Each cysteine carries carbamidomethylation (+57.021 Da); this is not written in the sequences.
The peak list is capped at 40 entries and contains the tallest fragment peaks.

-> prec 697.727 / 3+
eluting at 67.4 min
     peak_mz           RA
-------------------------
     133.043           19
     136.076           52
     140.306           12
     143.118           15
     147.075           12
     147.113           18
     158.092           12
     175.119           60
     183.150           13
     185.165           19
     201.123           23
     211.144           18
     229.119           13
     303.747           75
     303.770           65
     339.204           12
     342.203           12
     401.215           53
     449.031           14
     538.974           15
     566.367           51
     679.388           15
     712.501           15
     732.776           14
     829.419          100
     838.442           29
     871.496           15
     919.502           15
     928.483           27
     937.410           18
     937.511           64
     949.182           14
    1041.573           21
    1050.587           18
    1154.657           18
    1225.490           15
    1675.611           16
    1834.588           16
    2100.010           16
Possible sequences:
* LPGLAGAGNSVLLVSNLNPER (90%)
Modifications: none; Calculated monoisotopic mass: 2090.1484 Da; Cleavages seen: 8 of 20; Organism: Equus caballus; Cleavage: one end was not made by the enzyme; Residues the ladder does not order: L1-P2, G3-S10, S15-N18, P19-E20
Ions assigned:
175.12 → y1
401.22 → y3
829.42 → y7
928.48 → y8
1041.57 → y9
1154.66 → y10
211.14 → b2
838.44 → b10
937.51 → b11
1050.59 → b12
158.09 → y1-17
919.50 → b11-18
183.15 → a2
339.20 → int(PGLA)

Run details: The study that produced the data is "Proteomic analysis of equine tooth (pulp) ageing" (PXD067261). The sample was taken from Equus caballus. Enzyme: trypsin. Instrument of acquisition: Q Exactive HF.